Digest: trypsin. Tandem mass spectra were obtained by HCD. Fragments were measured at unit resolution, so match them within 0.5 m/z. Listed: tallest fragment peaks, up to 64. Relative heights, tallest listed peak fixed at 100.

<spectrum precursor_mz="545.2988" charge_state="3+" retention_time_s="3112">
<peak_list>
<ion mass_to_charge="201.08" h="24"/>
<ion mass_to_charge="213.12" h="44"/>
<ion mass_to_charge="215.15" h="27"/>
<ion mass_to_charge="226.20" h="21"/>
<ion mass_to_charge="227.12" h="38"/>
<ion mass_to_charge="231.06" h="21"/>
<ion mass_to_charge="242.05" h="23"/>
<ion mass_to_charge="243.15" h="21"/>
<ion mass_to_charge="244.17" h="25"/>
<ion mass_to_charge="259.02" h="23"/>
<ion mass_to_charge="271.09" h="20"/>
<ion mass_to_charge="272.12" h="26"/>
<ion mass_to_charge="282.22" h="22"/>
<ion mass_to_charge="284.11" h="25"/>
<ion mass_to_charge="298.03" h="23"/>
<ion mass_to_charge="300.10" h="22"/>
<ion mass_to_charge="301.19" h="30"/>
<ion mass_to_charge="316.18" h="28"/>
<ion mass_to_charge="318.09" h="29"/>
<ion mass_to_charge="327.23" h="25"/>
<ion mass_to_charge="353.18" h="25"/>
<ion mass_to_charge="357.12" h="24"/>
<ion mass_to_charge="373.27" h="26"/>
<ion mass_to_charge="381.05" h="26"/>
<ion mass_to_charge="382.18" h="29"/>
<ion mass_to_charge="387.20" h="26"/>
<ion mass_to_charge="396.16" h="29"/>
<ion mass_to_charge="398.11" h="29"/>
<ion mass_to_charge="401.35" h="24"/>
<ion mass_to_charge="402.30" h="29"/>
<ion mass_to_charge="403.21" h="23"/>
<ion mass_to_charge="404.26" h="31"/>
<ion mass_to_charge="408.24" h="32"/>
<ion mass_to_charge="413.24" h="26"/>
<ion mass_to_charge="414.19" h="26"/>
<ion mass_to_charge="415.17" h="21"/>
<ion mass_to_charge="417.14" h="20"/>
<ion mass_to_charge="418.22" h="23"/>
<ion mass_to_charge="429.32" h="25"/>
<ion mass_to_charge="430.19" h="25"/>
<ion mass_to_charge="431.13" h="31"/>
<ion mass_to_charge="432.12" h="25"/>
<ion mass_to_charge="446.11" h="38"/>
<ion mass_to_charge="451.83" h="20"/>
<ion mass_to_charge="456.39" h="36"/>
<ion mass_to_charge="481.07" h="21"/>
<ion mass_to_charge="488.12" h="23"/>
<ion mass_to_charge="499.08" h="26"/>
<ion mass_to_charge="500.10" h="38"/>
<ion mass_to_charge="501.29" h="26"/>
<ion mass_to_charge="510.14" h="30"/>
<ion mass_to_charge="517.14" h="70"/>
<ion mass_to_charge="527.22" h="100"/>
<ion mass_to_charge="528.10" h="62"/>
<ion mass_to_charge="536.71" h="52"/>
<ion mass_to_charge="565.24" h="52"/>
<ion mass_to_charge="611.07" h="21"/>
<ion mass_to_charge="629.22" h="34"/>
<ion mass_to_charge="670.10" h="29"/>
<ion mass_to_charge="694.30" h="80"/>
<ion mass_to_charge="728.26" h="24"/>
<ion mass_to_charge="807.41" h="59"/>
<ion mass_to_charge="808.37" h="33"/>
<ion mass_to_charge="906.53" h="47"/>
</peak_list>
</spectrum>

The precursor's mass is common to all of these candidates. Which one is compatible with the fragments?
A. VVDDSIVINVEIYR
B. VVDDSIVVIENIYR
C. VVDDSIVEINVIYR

Answer: B, VVDDSIVVIENIYR. Compare the matched b and y ions: 5 for A, 9 for B and 5 for C.

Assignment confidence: 99%
Peak assignments:
mz,ion
226.20,y3^2
565.24,y4
694.30,y5
807.41,y6
404.26,y6^2
906.53,y7
629.22,b6
728.26,b7
414.19,b8^2
808.37,y6 M+1